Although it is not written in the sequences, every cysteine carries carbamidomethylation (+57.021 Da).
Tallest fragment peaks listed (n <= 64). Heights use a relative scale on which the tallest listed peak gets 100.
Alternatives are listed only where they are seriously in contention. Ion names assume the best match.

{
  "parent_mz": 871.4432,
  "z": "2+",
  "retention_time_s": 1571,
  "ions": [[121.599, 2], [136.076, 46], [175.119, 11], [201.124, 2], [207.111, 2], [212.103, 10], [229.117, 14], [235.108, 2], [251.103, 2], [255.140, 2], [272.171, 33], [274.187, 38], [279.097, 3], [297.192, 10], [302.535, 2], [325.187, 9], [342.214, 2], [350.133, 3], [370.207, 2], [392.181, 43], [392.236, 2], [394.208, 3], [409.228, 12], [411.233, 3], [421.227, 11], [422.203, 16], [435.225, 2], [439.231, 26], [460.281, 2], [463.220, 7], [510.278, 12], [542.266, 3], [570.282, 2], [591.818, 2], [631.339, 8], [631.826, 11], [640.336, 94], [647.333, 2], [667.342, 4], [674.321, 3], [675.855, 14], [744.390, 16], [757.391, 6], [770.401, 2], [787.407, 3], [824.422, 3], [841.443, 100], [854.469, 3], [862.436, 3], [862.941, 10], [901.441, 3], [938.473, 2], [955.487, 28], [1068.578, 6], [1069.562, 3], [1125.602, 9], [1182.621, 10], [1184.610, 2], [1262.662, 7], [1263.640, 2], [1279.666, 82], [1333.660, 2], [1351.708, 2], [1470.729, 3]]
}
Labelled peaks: 175.119 is y1+ +R | 272.171 is y2+ +P | 409.228 is y3+ +H | 510.278 is y4+ +T | 647.333 is y5+ +H | 744.390 is y6+ +P | 841.443 is y7+ +P | 955.487 is y8+ +N | 1068.578 is y9+ +I | 1125.602 is y10+ +G | 1182.621 is y11+ +G | 591.818 is y11++ | 1279.666 is y12+ +P | 640.336 is y12++ | 675.855 is y13++ +A | 757.391 is y14++ +Y | 229.117 is b2+ +ID | 392.181 is b3+ +Y | 463.220 is b4+ +A | 674.321 is b7+ +PGG | 787.407 is b8+ +I | 901.441 is b9+ +N | 1333.660 is b13+ | 667.342 is b13++ | 1470.729 is b14+ +H | 255.140 is y2-NH3+ | 824.422 is y7-NH3+ | 938.473 is y8-NH3+ | 1262.662 is y12-NH3+ | 631.339 is y12-H2O++ | 631.826 is y12-NH3++ | 542.266 is b5-H2O+ | 201.124 is a2+ | 435.225 is a4+ | 862.436 is prec-H2O++ | 862.941 is prec-NH3++ | 207.111 is int. YA-CO | 212.103 is int. NP | 235.108 is int. YA | 251.103 is int. DY-CO | 279.097 is int. DY | 325.187 is int. INP | 350.133 is int. DYA | 439.231 is int. PGGIN | 570.282 is int. PPHTH | 136.076 is imm. Y
Proposed sequence: IDYAPGGINPPHTHPR
Confidence: 70%
Alternative assignments: IDYAPGGLNPPHTHPR (25%)
Measured neutral mass: 1740.872 Da

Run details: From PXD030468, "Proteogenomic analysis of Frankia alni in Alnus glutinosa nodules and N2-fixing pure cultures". Pellets lysed in LDS buffer with bead-beating, short SDS-PAGE, single-band in-gel reduction, iodoacetamide alkylation and trypsin digestion. NanoLC C18 60 min gradient on a Q Exactive HF, Top20 data-dependent acquisition, spectral counting. Sample details: organism: Frankia alni; strain: ACN14a. The proteins underwent trypsin digestion. Data were collected on Q Exactive HF.